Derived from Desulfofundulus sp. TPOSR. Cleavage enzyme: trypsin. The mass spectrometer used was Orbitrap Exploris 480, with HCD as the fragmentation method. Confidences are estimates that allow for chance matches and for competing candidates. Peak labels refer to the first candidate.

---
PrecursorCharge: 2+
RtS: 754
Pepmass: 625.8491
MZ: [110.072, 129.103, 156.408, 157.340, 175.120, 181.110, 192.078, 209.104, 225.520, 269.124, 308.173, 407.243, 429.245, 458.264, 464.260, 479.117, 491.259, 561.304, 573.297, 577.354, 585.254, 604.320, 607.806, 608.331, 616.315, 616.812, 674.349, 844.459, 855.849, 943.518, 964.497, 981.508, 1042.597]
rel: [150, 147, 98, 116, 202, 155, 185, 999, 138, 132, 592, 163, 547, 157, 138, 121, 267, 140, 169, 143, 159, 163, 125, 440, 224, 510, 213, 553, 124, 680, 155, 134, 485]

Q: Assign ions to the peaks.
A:
  110.072 imm. H
  129.103 y1-H2O
  181.110 a2
  209.104 b2
  308.173 b3
  407.243 b4
  429.245 y5
  464.260 b5
  573.297 y7
  577.354 b6
  674.349 y8
  844.459 y10
  943.518 y11
  1042.597 y12

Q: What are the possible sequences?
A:
  AHVVGITGSPGAGK: 0.99